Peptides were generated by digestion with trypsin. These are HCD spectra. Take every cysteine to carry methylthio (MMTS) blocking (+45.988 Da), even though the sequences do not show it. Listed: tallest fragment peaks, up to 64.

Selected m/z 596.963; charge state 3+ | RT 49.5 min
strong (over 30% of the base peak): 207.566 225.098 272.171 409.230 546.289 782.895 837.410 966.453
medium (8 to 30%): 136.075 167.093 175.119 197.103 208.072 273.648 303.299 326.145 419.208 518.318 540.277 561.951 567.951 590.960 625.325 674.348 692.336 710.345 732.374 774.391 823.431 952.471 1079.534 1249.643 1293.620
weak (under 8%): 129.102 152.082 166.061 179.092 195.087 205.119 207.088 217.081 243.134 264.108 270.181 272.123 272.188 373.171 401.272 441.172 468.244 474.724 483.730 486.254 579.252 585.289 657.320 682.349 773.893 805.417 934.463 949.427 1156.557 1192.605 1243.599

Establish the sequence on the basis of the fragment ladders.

The neutral mass calculated from the precursor m/z 596.963 and charge 3+ is 1787.867 Da.

y ladder (C-terminus first), start = water + proton (19.018):
y1 175.119: +156.101 = R
y2 272.171: +97.052 = P
y3 409.230: +137.059 = H
y4 546.289: +137.059 = H
y5 674.348: +128.059 = Q
y6 837.410: +163.062 = Y
y7 966.453: +129.043 = E
y8 1079.534: +113.081 = L/I
y10 1249.643: +170.109 = maybe A + V, or G + L/I; order not shown
End of the y ladder to MH+: 539.23 = a stretch that the mass alone does not identify

Take a proton (1.007) as the start and read the b series from the N-terminus:
b2 225.098: +224.091 = maybe H + S; order not shown
b3 326.145: +101.047 = T
b4 441.172: +115.027 = D
b 710.345: +269.173 = maybe L/I + R; order not shown
b 823.431: +113.086 = L/I
b 952.471: +129.040 = E
b 1243.599: +291.128 = maybe Q + Y; order not shown

Given the precursor mass, the b ion at 441.172 and the y ion at 1249.643 break bonds that are 99.07 apart: V

These steps get as far as {224.091}TDV{170.109}LEYQHHPR, leaving the gaps open. Read L as L or I.

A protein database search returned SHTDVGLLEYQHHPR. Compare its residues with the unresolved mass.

- SH: calculated 224.091, observed 224.091
- GL: calculated 170.106, observed 170.109
Whole peptide: calculated 1787.870 Da, measured 1787.867.

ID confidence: 0.99
Fragment ions:
m/z 175.119: y_1 +R
m/z 272.171: y_2 +P
m/z 409.230: y_3 +H
m/z 205.119: y_3(2+)
m/z 546.289: y_4 +H
m/z 273.648: y_4(2+)
m/z 674.348: y_5 +Q
m/z 837.410: y_6 +Y
m/z 419.208: y_6(2+)
m/z 966.453: y_7 +E
m/z 483.730: y_7(2+)
m/z 1079.534: y_8 +L
m/z 540.277: y_8(2+)
m/z 1249.643: y_10 +GL
m/z 625.325: y_10(2+)
m/z 732.374: y_12(2+) +DV
m/z 782.895: y_13(2+) +T
m/z 567.951: y_14(3+) +H
m/z 225.098: b_2 +SH
m/z 326.145: b_3 +T
m/z 441.172: b_4 +D
m/z 710.345: b_7 +VGL
m/z 823.431: b_8 +L
m/z 952.471: b_9 +E
m/z 1243.599: b_11 +YQ
m/z 657.320: y_5-NH3
m/z 949.427: y_7-NH3
m/z 474.724: y_7-H2O(2+)
m/z 773.893: y_13-H2O(2+)
m/z 207.088: b_2-H2O
m/z 579.252: b_6-H2O
m/z 692.336: b_7-H2O
m/z 805.417: b_8-H2O
m/z 934.463: b_9-H2O
m/z 197.103: a_2
m/z 682.349: a_7
m/z 590.960: parent-H2O(3+)
m/z 217.081: int TD
m/z 243.134: int LE
m/z 270.181: int VGL
m/z 272.123: int DVG
m/z 373.171: int TDVG
m/z 136.075: imm(Y)
m/z 774.391: y_13-H2O(2+) isotope